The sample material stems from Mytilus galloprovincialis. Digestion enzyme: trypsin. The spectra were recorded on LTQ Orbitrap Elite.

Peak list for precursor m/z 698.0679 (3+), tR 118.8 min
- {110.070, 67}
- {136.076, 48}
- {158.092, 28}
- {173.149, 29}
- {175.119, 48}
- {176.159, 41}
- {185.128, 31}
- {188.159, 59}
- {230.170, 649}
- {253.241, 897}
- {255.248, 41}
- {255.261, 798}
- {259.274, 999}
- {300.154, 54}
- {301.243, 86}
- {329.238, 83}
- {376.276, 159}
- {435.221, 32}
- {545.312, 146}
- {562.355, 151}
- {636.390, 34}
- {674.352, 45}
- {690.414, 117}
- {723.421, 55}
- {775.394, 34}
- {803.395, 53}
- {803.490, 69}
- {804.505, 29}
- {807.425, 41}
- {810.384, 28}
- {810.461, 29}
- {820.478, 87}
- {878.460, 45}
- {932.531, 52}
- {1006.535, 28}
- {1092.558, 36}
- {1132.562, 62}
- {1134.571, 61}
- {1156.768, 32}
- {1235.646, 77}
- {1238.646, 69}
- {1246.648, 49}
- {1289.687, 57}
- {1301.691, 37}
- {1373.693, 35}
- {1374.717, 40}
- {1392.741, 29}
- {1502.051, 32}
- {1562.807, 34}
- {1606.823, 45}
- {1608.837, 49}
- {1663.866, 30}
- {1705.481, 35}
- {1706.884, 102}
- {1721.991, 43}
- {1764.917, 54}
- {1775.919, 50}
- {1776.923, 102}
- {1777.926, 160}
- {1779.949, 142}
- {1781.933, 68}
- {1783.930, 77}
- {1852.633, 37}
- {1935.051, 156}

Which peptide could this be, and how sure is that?
[TMT6plex]-VTDEEK[TMT6plex]ELQWK[TMT6plex] [very high]

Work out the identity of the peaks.
230.170 whole tag
301.243 a(1)
329.238 b(1)
376.276 y(1)
545.312 b(3)
562.355 y(2)
636.390 y(6)-H2O²⁺
674.352 b(4)
690.414 y(3)
803.395 b(5)
803.490 y(4)
932.531 y(5)
1289.687 b(7)

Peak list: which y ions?
y1, y2, y3, y4 and y5.

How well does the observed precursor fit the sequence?
The error is -0.1 ppm, given a calculated m/z of 698.0680.

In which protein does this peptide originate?
Dynein heavy chain, axonemal (MGAL_10B085379, A0A8B6GIW3), residues 1111 to 1121 (shared; other genes: 1).

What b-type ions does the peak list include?
b1, b3, b4, b5 and b7.